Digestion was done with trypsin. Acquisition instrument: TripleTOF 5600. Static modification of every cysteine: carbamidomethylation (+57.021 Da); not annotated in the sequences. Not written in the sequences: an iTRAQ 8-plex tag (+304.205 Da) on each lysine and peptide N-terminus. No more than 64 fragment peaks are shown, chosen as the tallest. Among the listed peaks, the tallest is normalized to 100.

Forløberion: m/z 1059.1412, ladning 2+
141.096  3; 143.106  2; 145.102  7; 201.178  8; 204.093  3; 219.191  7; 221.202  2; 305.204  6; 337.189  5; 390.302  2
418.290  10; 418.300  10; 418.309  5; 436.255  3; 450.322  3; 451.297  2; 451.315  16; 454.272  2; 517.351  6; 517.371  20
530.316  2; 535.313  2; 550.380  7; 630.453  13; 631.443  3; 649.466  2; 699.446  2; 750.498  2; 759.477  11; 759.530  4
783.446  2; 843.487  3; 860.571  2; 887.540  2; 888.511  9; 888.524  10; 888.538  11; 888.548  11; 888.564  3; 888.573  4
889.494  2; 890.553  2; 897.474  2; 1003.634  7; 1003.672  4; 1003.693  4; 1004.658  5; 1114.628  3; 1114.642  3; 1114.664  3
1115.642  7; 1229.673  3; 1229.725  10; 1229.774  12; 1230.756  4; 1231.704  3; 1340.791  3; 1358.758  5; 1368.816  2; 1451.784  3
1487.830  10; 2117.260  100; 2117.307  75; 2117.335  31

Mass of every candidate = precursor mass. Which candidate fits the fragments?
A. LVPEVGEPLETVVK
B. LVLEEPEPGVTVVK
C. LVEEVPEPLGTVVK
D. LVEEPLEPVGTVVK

B; LVLEEPEPGVTVVK. The b and y ions that match come to 6 for A, 14 for B, 6 for C and 8 for D.

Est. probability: 99%
Assignments: 390.302: a1, 418.300: b1, 451.315: y1, 517.371: b2, 550.380: y2, 630.453: b3, 631.443: y3-H2O, 649.466: y3, 750.498: y4, 759.477: b4, 888.538: b5, 888.573: y6-H2O, 1003.634: y7, 1114.628: b7, 1114.664: y8-H2O, 1115.642: y8-NH3, 1229.725: y9, 1340.791: y10-H2O, 1358.758: y10, 1487.830: y11, 2117.260: precursor